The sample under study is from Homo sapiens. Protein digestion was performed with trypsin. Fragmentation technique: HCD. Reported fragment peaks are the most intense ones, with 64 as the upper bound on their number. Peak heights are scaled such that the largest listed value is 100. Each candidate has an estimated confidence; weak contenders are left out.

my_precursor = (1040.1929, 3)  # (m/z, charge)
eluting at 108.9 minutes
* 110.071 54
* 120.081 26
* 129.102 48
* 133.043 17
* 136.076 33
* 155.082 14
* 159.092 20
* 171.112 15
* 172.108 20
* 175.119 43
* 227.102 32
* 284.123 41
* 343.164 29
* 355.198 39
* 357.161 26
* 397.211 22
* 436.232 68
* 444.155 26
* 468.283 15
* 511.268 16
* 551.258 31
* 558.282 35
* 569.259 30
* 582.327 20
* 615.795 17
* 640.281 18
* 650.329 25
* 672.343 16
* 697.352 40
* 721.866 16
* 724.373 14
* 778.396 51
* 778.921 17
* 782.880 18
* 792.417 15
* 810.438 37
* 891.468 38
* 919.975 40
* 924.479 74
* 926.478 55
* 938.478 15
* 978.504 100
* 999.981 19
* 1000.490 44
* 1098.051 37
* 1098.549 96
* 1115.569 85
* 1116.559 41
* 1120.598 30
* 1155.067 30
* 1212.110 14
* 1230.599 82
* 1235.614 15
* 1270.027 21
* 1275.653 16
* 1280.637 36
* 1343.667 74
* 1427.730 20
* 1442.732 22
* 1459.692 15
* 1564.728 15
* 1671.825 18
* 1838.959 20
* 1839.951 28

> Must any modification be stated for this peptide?
Yes. Modification list: carbamidomethylation on C12.

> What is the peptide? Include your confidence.
LGGDPEKINPVC(+57.02)PADLVIDHSIQVDFNR (prob. 0.99)

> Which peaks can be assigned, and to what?
y1 (175.119) | y3 (436.232) | y4 (551.258) | y5 (650.329) | y6 (778.396) | y7 (891.468) | y8 (978.504) | y9 (1115.569) | y9^2 (558.282) | y10 (1230.599) | y10^2 (615.795) | y11 (1343.667) | y11^2 (672.343) | y12 (1442.732) | y12^2 (721.866) | y16 (1838.959) | y16^2 (919.975) | y17^2 (999.981) | y19^2 (1098.051) | y20^2 (1155.067) | y22^2 (1275.653) | b2 (171.112) | b4 (343.164) | b6 (569.259) | b7 (697.352) | b8 (810.438) | b9 (924.479) | b10^2 (511.268) | b11 (1120.598) | b12 (1280.637) | y9-NH3 (1098.549) | b8-H2O (792.417) | b8-NH3^2 (397.211) | PE internal (227.102) | PAD internal (284.123) | PEK internal (355.198) | PVC(+57.02) internal (357.161) | C(+57.02)PAD internal (444.155) | PEKI internal (468.283) | PEKIN internal (582.327) | PVC(+57.02)PAD internal (640.281) | immonium H (110.071) | immonium F (120.081) | immonium C(cam) (133.043) | y17^2 iso1 (1000.490) | y16 iso1 (1839.951)

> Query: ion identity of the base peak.
For m/z 978.504, the assignment is y8: the last 8 residues (SIQVDFNR), charge 1+.

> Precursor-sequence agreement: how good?
The theoretical value, m/z 1040.1924, yields a relative error of +0.5 ppm.

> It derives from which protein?
Cytoplasmic aconitate hydratase (ACO1, P21399), residues 107 to 134.

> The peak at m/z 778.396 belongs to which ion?
What appears at m/z 778.396 is y6, namely the last 6 residues (QVDFNR), charge 1+.